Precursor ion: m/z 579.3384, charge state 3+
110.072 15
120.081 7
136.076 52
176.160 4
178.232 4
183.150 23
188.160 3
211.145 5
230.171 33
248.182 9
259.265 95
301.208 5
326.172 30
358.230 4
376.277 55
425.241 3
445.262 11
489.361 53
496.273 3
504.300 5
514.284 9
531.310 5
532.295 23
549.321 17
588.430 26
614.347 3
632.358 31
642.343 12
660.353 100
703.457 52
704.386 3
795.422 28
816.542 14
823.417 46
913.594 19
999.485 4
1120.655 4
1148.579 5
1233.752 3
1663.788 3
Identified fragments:
- y(1), 376.277
- y(2), 489.361
- y(3), 588.430
- y(4), 703.457
- y(5), 816.542
- y(6), 913.594
- b(1), 301.208
- b(2), 358.230
- b(3), 445.262
- b(4), 532.295
- b(5), 660.353
- b(6), 823.417
- b(9), 1148.579
- b(4)-H2O, 514.284
- b(5)-H2O, 642.343
- a(4), 504.300
- a(5), 632.358
- a(6), 795.422
- internal PI-CO, 183.150
- internal PI, 211.145
- internal PID, 326.172
- internal PIDV, 425.241
- Imm-Y, 136.076
- tag ion, 230.171
Possible identities:
1) [TMT6plex]-AGSSQYPIDVLK[TMT6plex] - 99%
Mods: a TMT 6/10/11-plex tag on the N-terminus and a TMT 6/10/11-plex tag on K12 | Formula: C73[13C]8H132N16[15N]2O23 | Calculated monoisotopic mass: 1734.9922 Da | Precursor error: +0.7 ppm | Bond coverage: 11 of 11 | Source protein: Oligopeptidase PepF (pepF, O31605) | Precursor neutral mass: 1734.993 Da | Order taken from the database: none

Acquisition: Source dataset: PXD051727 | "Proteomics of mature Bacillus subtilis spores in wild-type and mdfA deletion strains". Taxonomy: Bacillus subtilis PY79. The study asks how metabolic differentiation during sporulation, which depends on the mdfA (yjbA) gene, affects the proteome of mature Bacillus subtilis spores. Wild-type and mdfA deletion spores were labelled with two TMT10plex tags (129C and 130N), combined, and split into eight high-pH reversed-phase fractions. The sample: strain: PY79; material: mature spores; extract: high pH reversed-phase peptide fraction; fraction: 4. The protease used was trypsin. Instrument | Orbitrap Fusion.